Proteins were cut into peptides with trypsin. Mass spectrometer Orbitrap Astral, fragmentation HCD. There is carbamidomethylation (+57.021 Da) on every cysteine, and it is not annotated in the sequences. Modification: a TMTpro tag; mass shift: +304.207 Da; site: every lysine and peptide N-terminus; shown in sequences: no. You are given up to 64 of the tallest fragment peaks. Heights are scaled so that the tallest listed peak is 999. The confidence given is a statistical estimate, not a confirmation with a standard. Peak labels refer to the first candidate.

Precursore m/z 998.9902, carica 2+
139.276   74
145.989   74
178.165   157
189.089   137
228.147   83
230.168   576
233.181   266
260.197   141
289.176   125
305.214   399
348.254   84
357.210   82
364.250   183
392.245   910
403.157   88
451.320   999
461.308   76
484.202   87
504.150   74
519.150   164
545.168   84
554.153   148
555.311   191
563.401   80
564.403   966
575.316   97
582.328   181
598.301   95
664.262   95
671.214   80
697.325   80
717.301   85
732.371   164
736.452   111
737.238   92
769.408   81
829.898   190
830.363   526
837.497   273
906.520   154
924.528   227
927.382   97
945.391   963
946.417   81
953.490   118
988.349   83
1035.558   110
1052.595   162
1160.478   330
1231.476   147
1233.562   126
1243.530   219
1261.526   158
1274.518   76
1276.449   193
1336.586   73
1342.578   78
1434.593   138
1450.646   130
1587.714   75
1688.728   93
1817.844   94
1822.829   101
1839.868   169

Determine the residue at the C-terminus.
Lysine, K.

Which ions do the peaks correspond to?
451.320 → y1
564.403 → y2
736.452 → y4
837.497 → y5
924.528 → y6
1052.595 → y7
392.245 → b1
555.311 → b2
830.363 → b4
945.391 → b5
1160.478 → b7
1261.526 → b8
906.520 → y6-H2O
1035.558 → y7-NH3
1587.714 → y11-H2O
697.325 → b3-H2O
927.382 → b5-H2O
1243.530 → b8-H2O
364.250 → a1
519.150 → int. CN[Deamidated]DQ
554.153 → int. YCN[Deamidated]D
305.214 → cleaved tag

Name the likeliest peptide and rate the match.
SYCN[Deamidated]DQSTGDIK
Certainty: 0.99
Other contenders: n/a

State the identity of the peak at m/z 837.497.
m/z 837.497 is y5: the last 5 residues (TGDIK), charge 1+.

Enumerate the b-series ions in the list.
b1, b2, b4, b5, b7 and b8.